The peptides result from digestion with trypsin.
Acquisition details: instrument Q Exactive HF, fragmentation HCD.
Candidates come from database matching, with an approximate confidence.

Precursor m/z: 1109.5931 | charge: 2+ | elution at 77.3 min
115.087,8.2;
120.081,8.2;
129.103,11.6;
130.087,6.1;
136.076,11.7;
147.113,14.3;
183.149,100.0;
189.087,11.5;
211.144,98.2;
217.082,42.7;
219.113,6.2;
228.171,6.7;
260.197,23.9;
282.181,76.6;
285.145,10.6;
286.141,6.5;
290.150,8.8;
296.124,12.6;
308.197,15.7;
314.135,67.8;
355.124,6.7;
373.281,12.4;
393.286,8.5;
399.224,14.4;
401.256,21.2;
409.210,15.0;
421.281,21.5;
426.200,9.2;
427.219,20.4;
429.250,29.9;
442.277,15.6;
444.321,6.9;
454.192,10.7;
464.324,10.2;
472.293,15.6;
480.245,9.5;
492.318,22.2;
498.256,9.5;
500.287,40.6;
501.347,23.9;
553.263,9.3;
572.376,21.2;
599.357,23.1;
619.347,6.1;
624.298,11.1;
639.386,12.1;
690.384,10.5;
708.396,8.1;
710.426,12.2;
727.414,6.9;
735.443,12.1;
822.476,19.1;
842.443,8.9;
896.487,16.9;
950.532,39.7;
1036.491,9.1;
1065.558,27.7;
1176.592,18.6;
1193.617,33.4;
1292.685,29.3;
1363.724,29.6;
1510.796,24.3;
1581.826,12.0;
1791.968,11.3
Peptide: SEPLPLAFAVQDGASYAGAILK
Match probability: 0.99
Elemental formula: C102H160N24O31
Share of listed intensity explained: 83%
Residues the ladder does not order: S1-E2, P5-L6, G13-A14, A17-G18
Fragment ions:
115.087,8.2 [n/a];
120.081,8.2 [F immonium];
129.103,11.6 [y1-H2O];
130.087,6.1 [y1-NH3];
136.076,11.7 [Y immonium];
147.113,14.3 [y1];
183.149,100.0 [internal-PL-CO];
189.087,11.5 [a2];
211.144,98.2 [internal-PL];
217.082,42.7 [b2];
219.113,6.2 [internal-AF];
228.171,6.7 [n/a];
260.197,23.9 [y2];
282.181,76.6 [internal-PLA];
285.145,10.6 [n/a];
286.141,6.5 [a3];
290.150,8.8 [internal-AFA];
296.124,12.6 [b3-H2O];
308.197,15.7 [internal-PLP];
314.135,67.8 [b3];
355.124,6.7 [n/a];
373.281,12.4 [y3];
393.286,8.5 [n/a];
399.224,14.4 [a4];
401.256,21.2 [n/a];
409.210,15.0 [b4-H2O];
421.281,21.5 [internal-PLPL];
426.200,9.2 [n/a];
427.219,20.4 [b4];
429.250,29.9 [internal-PLAF];
442.277,15.6 [n/a];
444.321,6.9 [y4];
454.192,10.7 [n/a];
464.324,10.2 [n/a];
472.293,15.6 [n/a];
480.245,9.5 [n/a];
492.318,22.2 [internal-PLPLA];
498.256,9.5 [n/a];
500.287,40.6 [internal-PLAFA];
501.347,23.9 [n/a];
553.263,9.3 [n/a];
572.376,21.2 [y6];
599.357,23.1 [internal-PLAFAV];
619.347,6.1 [b6-H2O];
624.298,11.1 [n/a];
639.386,12.1 [internal-PLPLAF];
690.384,10.5 [b7-H2O];
708.396,8.1 [b7];
710.426,12.2 [n/a];
727.414,6.9 [n/a];
735.443,12.1 [y7];
822.476,19.1 [y8];
842.443,8.9 [n/a];
896.487,16.9 [y18^2];
950.532,39.7 [y10];
1036.491,9.1 [n/a];
1065.558,27.7 [y11];
1176.592,18.6 [y12-NH3];
1193.617,33.4 [y12];
1292.685,29.3 [y13];
1363.724,29.6 [y14];
1510.796,24.3 [y15];
1581.826,12.0 [y16];
1791.968,11.3 [y18]